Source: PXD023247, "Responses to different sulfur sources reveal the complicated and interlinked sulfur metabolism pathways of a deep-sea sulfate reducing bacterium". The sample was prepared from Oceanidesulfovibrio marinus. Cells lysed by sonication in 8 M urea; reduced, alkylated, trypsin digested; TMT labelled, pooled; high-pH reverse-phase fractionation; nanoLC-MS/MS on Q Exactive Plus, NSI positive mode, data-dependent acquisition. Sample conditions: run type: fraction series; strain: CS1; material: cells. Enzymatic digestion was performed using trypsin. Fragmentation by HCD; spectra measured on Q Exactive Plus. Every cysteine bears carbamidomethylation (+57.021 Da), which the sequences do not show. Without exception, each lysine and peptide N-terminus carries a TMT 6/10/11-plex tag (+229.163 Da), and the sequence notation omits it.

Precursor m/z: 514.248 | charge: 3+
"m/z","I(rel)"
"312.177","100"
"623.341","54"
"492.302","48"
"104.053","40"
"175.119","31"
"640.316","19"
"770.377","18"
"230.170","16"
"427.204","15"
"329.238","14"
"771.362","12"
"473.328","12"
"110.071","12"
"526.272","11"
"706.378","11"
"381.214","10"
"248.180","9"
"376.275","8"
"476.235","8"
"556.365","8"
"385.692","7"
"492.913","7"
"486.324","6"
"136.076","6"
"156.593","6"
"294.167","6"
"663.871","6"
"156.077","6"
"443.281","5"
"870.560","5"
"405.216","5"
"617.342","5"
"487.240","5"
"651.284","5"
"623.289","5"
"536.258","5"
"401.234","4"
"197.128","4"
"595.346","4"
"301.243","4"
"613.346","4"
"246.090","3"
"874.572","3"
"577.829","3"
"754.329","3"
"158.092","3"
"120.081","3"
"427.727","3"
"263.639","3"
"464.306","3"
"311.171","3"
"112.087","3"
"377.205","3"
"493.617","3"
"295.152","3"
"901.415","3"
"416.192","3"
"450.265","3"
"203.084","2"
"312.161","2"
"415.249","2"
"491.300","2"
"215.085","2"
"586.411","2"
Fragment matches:
m/z 175.12: y1 +R
m/z 312.18: y2 +H
m/z 156.59: y2 2+
m/z 427.20: y3 +D
m/z 526.27: y4 +V
m/z 263.64: y4 2+
m/z 640.32: y5 +N
m/z 771.36: y6 +M
m/z 329.24: b1 +V
m/z 492.30: b2 +Y
m/z 623.34: b3 +M
m/z 770.38: b4 +M(ox)
m/z 901.42: b5 +M
m/z 158.09: y1-NH3
m/z 294.17: y2-H2O
m/z 295.15: y2-NH3
m/z 623.29: y5-NH3
m/z 754.33: y6-NH3
m/z 706.38: b4-CH4SO
m/z 301.24: a1
m/z 464.31: a2
m/z 595.35: a3
m/z 492.91: precursor-CH4SO 3+
m/z 246.09: internal-MN
m/z 104.05: Imm-M
m/z 110.07: Imm-H
m/z 112.09: Imm-R-NH3
m/z 136.08: Imm-Y
m/z 230.17: tag ion
Proposed sequence: VYMM(ox)MNVDHR - 0.99
Modified residues: oxidation on M4
Calculated monoisotopic mass: 1539.7199 Da
Share of listed intensity explained: 74%
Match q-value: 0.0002
Protein: Thiamine-binding protein (DQK91_14970, A0A6P1ZE65)
Species: Oceanidesulfovibrio marinus
Residues whose order the peaks leave open: none